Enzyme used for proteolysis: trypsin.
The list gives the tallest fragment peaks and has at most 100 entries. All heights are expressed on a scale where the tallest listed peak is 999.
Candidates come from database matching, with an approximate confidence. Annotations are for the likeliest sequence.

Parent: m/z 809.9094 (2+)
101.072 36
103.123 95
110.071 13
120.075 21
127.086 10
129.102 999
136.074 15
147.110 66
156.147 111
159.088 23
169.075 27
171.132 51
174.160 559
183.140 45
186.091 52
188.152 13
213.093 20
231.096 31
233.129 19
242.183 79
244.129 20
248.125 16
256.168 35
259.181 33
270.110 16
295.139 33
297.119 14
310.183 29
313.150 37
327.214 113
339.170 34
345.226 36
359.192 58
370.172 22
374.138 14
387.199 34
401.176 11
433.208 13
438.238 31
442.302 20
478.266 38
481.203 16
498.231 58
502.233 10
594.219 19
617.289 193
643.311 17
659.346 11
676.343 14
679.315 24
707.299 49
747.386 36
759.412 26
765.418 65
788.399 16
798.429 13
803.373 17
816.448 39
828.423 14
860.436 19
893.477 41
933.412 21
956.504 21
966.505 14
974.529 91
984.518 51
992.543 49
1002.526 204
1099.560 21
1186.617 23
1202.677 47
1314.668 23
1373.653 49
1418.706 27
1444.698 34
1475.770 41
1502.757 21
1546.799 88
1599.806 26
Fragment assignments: 248.125 y2 +QT | 433.208 y4 +QG | 617.289 y6 +PS | 803.373 y7 +W | 442.302 b4 | 759.412 b7 +TES | 816.448 b8 +G | 1002.526 b9 +W | 1099.560 b10 +P | 1186.617 b11 +S | 1314.668 b12 +Q | 231.096 y2-NH3 | 502.233 y5-H2O | 1373.653 y13-H2O | 798.429 b8-H2O | 984.518 b9-H2O | 974.529 a9 | 101.072 immonium Q
First choice: KVTITESGWPSQGQT (very high)
Formula: C70H111N19O25; Monoisotopic mass: 1617.7999 Da; Backbone bonds with an ion: 8 of 14; Measured neutral mass: 1617.804 Da; Residues the ladder does not order: K1-I4, T5-S7, Q14-T15